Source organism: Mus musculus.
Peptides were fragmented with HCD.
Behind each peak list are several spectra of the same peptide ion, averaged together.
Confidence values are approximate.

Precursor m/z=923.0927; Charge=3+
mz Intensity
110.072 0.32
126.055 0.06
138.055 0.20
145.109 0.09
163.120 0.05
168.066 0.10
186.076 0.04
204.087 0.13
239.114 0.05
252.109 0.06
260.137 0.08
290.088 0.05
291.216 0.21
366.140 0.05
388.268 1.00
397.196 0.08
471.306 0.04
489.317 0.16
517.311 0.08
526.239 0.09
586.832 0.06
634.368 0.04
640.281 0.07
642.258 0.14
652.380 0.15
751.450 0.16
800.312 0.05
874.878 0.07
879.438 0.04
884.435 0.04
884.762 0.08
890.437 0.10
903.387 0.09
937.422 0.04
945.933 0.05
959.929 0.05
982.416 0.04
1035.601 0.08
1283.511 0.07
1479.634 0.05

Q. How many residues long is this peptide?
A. 21 residues.

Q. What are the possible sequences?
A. (+144.10)-DHENC(+57.02)IS(+79.97)GEDITHNGIVYTPK(+144.10)
Conf.: secure, 98%
Other candidates: n/a

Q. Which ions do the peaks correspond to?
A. 110.072 = imm. H; 145.109 = cleaved tag; 239.114 = int TH; 252.109 = int HN; 260.137 = b1; 291.216 = y1; 388.268 = y2; 397.196 = b2; 471.306 = y3-H2O; 489.317 = y3; 526.239 = b3; 586.832 = y9++; 634.368 = y4-H2O; 640.281 = b4; 642.258 = b10-H3PO4++; 652.380 = y4; 751.450 = y5; 800.312 = b5; 874.878 = b14-H3PO4++; 890.437 = precursor-H3PO4+++; 903.387 = b15-H3PO4++; 959.929 = b16-H3PO4++; 982.416 = b7-H3PO4; 1035.601 = y8; 1283.511 = b10-H3PO4

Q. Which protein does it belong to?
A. Pregnancy zone protein (Pzp, Q61838), residues 638 to 658.